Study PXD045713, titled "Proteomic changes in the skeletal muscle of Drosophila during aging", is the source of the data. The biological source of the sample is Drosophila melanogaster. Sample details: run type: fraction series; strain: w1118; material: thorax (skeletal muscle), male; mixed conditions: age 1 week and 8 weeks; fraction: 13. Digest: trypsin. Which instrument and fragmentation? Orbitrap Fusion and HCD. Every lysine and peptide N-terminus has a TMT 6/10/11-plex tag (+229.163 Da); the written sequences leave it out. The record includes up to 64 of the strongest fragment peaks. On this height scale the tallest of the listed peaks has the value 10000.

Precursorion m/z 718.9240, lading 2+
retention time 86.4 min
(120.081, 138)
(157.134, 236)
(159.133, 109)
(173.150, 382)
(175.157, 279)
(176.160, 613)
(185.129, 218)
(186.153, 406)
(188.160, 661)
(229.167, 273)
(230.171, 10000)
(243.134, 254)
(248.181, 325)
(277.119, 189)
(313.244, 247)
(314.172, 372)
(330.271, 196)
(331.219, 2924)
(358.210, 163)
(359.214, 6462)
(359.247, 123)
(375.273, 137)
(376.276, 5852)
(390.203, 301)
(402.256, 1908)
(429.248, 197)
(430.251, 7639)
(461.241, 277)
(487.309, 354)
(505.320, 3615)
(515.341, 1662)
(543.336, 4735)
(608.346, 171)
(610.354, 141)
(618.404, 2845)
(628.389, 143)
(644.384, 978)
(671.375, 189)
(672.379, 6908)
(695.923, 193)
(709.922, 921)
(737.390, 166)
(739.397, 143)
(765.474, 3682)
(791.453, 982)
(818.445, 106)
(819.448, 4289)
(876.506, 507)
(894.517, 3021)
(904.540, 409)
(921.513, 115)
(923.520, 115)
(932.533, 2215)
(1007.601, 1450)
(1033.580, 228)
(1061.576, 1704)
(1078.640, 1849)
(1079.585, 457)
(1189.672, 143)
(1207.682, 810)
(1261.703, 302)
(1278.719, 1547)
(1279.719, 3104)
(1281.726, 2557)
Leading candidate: EAIEFLEK [75%]; or EALEFIEK [20%]
Mass alone cannot separate the I and L versions.
Precursor neutral mass: 1435.833 Da
Assignments for the first candidate: [(120.081, "imm(F)"), (157.134, "int(AI-CO)"), (185.129, "int(AI)"), (230.171, "whole tag"), (243.134, "int(IE)"), (277.119, "int(EF)"), (314.172, "int(AIE)"), (331.219, "a1"), (359.214, "b1"), (359.247, "y1-NH3"), (376.276, "y1"), (390.203, "int(IEF)"), (402.256, "a2"), (430.251, "b2"), (461.241, "int(AIEF)"), (487.309, "y2-H2O"), (505.320, "y2"), (515.341, "a3"), (543.336, "b3"), (618.404, "y3"), (644.384, "a4"), (672.379, "b4"), (709.922, "parent-H2O++"), (765.474, "y4"), (791.453, "a5"), (819.448, "b5"), (876.506, "y5-H2O"), (894.517, "y5"), (904.540, "a6"), (932.533, "b6"), (1007.601, "y6"), (1033.580, "a7"), (1061.576, "b7"), (1078.640, "y7")]